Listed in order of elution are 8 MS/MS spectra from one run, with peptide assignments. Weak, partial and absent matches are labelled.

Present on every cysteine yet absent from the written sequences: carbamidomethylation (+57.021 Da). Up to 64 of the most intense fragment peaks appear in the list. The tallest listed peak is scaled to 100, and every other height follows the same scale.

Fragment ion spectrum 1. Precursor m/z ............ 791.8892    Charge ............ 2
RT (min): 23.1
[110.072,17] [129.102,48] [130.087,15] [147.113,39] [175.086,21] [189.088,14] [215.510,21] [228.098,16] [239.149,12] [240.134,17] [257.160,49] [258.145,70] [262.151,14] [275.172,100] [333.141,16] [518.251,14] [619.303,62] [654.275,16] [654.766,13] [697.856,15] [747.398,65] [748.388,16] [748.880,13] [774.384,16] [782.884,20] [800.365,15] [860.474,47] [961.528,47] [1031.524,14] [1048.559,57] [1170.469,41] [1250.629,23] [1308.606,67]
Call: STGSW[Oxidation]STLKTQDQK
Confidence in the match: 90%
Modifications: oxidation on W5
Chemical formula: C66H107N19O26
Protein: Complement factor B (CFB, P00751)
Organism: Homo sapiens
Observed mass: 1581.764 Da
Fragment matches: 147.113 = y1, 275.172 = y2, 518.251 = y4, 619.303 = y5, 747.398 = y6, 860.474 = y7, 961.528 = y8, 1048.559 = y9, 1250.629 = y10, 697.856 = y12++, 748.388 = y13++, 189.088 = b2, 333.141 = b4, 1308.606 = b12, 129.102 = y1-H2O, 130.087 = y1-NH3, 257.160 = y2-H2O, 258.145 = y2-NH3, 1031.524 = y9-NH3, 228.098 = b3-H2O, 782.884 = prec-H2O++

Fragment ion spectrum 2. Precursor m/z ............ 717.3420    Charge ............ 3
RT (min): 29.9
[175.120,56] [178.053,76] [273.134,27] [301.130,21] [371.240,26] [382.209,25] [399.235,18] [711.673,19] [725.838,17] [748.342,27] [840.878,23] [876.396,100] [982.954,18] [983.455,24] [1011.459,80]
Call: KGNVATEISTERDLGQ[Deamidated]CDR
Confidence in the match: 35%
Alternative assignments: something else (confidence 65%)
Observed mass: 2149.004 Da
Fragment matches: 175.120 = y1, 725.838 = y12++, 840.878 = y14++, 876.396 = y15++, 982.954 = y17++, 1011.459 = y18++, 399.235 = b4, 382.209 = b4-NH3, 371.240 = a4, 711.673 = prec-NH3+++, 983.455 = y17++ M+1

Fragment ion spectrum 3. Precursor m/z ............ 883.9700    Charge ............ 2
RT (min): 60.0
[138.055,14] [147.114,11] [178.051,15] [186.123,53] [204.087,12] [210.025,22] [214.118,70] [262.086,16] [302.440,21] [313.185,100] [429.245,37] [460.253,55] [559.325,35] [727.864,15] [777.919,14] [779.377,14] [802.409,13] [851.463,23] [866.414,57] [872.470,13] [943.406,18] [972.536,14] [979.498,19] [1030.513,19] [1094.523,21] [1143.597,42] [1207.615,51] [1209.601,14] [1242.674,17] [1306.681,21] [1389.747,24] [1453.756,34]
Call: NVVFVIDISGSM[Oxidation]RGQK with an M+1 precursor
Confidence in the match: 99%
Modifications: oxidation on M12
Chemical formula: C76H128N22O24S
Protein: Inter-alpha-trypsin inhibitor heavy chain H1 (ITIH1, P19827)
Organism: Homo sapiens
Observed mass: 1765.925 Da (M+1 peak)
Fragment matches: 147.114 = y1, 779.377 = y7, 866.414 = y8, 979.498 = y9, 1094.523 = y10, 1207.615 = y11, 1306.681 = y12, 1453.756 = y13, 214.118 = b2, 313.185 = b3, 460.253 = b4, 559.325 = b5, 1242.674 = y12-CH4SO, 1389.747 = y13-CH4SO, 186.123 = a2, 851.463 = prec-CH4SO++

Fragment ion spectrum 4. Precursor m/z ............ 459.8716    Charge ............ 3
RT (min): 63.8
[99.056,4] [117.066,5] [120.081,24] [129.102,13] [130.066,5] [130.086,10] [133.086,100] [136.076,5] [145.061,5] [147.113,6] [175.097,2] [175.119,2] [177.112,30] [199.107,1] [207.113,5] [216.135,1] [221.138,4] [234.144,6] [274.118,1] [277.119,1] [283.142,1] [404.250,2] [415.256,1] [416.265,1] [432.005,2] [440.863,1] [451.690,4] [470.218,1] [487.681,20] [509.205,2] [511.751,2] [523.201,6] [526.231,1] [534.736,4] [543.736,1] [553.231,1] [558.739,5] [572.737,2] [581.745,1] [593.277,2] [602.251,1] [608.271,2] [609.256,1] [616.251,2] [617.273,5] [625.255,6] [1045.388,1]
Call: GSFEFPVGDAVSK + a calcium ion in place of two protons (+37.947 Da) (site open)
Confidence in the match: 90%
Observed mass: 1376.593 Da
Fragment matches: 147.113 = y1, 234.144 = y2, 404.250 = y4, 543.736 = y10++, 617.273 = y11++, 440.863 = y12+++, 145.061 = b2, 1045.388 = b10, 129.102 = y1-H2O, 130.086 = y1-NH3, 216.135 = y2-H2O, 534.736 = y10-H2O++, 608.271 = y11-H2O++, 274.118 = b3-H2O, 117.066 = a2, 120.081 = imm F

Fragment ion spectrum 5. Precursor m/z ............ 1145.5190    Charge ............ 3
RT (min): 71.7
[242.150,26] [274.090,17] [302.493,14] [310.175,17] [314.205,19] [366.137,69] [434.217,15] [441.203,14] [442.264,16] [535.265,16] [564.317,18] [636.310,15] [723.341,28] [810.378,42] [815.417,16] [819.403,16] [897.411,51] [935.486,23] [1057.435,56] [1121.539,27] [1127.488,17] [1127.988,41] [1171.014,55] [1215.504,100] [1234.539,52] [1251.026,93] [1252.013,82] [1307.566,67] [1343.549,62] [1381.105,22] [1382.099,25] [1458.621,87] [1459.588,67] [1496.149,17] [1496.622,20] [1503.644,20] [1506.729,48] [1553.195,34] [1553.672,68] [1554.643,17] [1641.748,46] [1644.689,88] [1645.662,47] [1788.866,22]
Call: SLLQPN[Deamidated]KFGGTICSGDIWDQASCSSSTTCVR with an M+1 precursor
Confidence in the match: 80%
Alternative assignments: SLLQPN[Deamidated]KFGGTICSGDIWDQ[Deamidated]ASCSSSTTCVR (confidence 5%); something else (confidence 15%)
Protein: Complement component C8 alpha chain (C8A, P07357)
Organism: Homo sapiens
Observed mass: 3433.535 Da (M+1 peak)
Fragment matches for the leading candidate: 434.217 = y3, 535.265 = y4, 636.310 = y5, 723.341 = y6, 810.378 = y7, 897.411 = y8, 1057.435 = y9, 1215.504 = y11, 1343.549 = y12, 1644.689 = y14, 1496.622 = y27++, 314.205 = b3, 442.264 = b4, 1382.099 = y25-NH3++

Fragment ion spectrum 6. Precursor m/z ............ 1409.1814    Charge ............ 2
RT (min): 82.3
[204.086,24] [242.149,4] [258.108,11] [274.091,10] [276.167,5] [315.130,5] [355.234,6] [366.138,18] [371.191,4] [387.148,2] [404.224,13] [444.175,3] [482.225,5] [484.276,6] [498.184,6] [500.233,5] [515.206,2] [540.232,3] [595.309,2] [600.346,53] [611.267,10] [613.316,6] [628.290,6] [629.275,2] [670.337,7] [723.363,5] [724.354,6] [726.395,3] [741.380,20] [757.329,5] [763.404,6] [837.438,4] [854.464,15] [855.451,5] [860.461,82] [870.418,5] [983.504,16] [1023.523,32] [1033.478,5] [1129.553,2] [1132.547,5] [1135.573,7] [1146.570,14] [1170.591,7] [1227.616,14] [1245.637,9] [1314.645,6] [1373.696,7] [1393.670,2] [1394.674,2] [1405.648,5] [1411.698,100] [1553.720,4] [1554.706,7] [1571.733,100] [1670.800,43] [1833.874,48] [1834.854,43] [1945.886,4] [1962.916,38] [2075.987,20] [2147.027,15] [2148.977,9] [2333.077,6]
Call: LLQEGQ[Deamidated]ALEYVCPSGFYPYPVQTR with an M+1 precursor
Confidence in the match: 90%
Modifications: deamidation on Q6
Chemical formula: C129H190N30O39S
Protein: Complement factor B (CFB, P00751)
Organism: Homo sapiens
Observed mass: 2816.348 Da (M+1 peak)
Fragment matches: 276.167 = y2, 404.224 = y3, 600.346 = y5, 763.404 = y6, 860.461 = y7, 1023.523 = y8, 1170.591 = y9, 1227.616 = y10, 1314.645 = y11, 1411.698 = y12, 1571.733 = y13, 1670.800 = y14, 1833.874 = y15, 1962.916 = y16, 2075.987 = y17, 2147.027 = y18, 2333.077 = y20, 355.234 = b3, 484.276 = b4, 670.337 = b6, 741.380 = b7, 854.464 = b8, 983.504 = b9, 1146.570 = b10, 1245.637 = b11, 1394.674 = y12-NH3, 1553.720 = y13-H2O, 1554.706 = y13-NH3, 1945.886 = y16-NH3, 723.363 = b7-H2O, 724.354 = b7-NH3, 837.438 = b8-NH3, 242.149 = internal-LQ, 258.108 = internal-QE, 315.130 = internal-QEG, 371.191 = internal-LQE, 387.148 = internal-EGQ[Deamidated]A, 444.175 = internal-QEGQ[Deamidated]

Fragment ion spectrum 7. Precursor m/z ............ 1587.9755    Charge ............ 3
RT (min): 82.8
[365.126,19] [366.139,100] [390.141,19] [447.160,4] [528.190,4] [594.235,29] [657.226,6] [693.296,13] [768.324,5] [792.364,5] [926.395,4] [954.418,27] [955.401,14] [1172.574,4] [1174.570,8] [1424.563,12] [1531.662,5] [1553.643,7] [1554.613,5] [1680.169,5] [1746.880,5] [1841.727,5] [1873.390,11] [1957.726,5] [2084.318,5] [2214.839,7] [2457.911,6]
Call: DTWVEHWPEEDECQDEEN[Deamidated]QKQCQDLGAFTESM[Oxidation]VVFGCPN with an M+1 precursor
Confidence in the match: 65%
Alternative assignments: DTWVEHWPEEDECQDEENQKQ[Deamidated]CQDLGAFTESM[Oxidation]VVFGCPN with an M+1 precursor (confidence 10%); something else (confidence 25%)
Observed mass: 4760.905 Da (M+1 peak)
Fragment matches for the leading candidate: 390.141 = y3, 447.160 = y4, 594.235 = y5, 693.296 = y6, 792.364 = y7, 1531.662 = y14, 768.324 = b6, 954.418 = b7, 1424.563 = b11, 1553.643 = b12, 1841.727 = b14, 2214.839 = b17, 2457.911 = b19, 2084.318 = b34++, 365.126 = internal-FGC

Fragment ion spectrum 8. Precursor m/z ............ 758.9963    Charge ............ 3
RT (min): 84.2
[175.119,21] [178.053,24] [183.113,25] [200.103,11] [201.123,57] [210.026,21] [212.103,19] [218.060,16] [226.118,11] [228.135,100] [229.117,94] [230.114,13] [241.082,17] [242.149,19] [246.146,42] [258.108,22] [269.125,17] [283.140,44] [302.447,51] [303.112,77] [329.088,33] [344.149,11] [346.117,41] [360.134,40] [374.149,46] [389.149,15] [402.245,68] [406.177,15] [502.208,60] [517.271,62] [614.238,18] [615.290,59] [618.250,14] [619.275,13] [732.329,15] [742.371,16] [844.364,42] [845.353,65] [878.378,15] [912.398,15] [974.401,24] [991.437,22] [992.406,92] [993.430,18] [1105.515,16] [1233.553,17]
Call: AACAQLN[Deamidated]DFLQEYGTQGCQV with an M+1 precursor
Confidence in the match: 85%
Alternative assignments: something else (confidence 15%)
Modifications: deamidation on N7
Chemical formula: C95H144N26O35S2
Observed mass: 2273.967 Da (M+1 peak)
Fragment matches: 246.146 = y2, 406.177 = y3, 912.398 = y8, 303.112 = b3, 374.149 = b4, 502.208 = b5, 615.290 = b6, 845.353 = b8, 992.406 = b9, 1105.515 = b10, 1233.553 = b11, 228.135 = y2-H2O, 229.117 = y2-NH3, 389.149 = y3-NH3, 974.401 = b9-H2O, 200.103 = internal-AQ, 212.103 = internal-TQ-H2O, 218.060 = internal-GC, 230.114 = internal-TQ, 242.149 = internal-QL, 258.108 = internal-QE, 346.117 = internal-QGC, 360.134 = internal-CAQ

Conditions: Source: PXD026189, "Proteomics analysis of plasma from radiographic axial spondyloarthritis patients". Organism(s): Homo sapiens. Sample conditions: material: depleted plasma; treatment: adalimumab; clinical group: axial spondyloarthritis, responder. The peptides come from proteins digested with trypsin. Mass spectrometer used: Q Exactive HF.